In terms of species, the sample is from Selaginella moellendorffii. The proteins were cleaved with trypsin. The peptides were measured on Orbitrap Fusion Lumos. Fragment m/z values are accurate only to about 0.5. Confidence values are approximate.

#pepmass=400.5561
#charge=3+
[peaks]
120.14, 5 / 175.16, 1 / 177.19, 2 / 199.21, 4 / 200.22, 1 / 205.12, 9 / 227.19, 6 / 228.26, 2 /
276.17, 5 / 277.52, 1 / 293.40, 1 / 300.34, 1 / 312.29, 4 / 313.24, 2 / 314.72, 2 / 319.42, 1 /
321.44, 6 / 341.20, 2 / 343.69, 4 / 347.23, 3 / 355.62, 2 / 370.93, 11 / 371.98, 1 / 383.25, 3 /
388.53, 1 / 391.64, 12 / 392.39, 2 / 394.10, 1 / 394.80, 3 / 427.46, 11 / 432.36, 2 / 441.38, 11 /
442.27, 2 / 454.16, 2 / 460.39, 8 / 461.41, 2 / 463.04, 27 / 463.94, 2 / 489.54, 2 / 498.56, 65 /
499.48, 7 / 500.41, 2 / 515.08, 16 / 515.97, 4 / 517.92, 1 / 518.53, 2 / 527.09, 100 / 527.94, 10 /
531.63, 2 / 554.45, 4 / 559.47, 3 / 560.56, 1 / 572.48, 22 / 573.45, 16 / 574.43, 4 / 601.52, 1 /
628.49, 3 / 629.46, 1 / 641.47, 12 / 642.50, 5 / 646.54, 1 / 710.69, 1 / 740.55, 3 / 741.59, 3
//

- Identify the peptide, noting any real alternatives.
  FGAAIVSLEHR [0.99]

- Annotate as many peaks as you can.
  312.29 = y2 | 441.38 = y3 | 554.45 = y4 | 641.47 = y5 | 321.44 = y5^2 | 740.55 = y6 | 370.93 = y6^2 | 427.46 = y7^2 | 463.04 = y8^2 | 498.56 = y9^2 | 527.09 = y10^2 | 205.12 = b2 | 276.17 = b3 | 347.23 = b4 | 460.39 = b5 | 559.47 = b6 | 628.49 = b7-H2O | 177.19 = a2 | 442.27 = y3 iso1 | 461.41 = b5 iso1 | 560.56 = b6 iso1 | 629.46 = b7-H2O iso1 | 642.50 = y5 iso1

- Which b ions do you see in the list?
  b2, b3, b4, b5 and b6.

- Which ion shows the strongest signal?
  That's y10^2 at m/z 527.09, in other words the last 10 residues (GAAIVSLEHR), charge 2+.

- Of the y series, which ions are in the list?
  y2, y3, y4, y5, y6, y7, y8, y9 and y10.

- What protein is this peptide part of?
  Serine protease EDA2 (SELMODRAFT_122090, D8SQ32), residues 98 to 108 (shared; other genes: 4).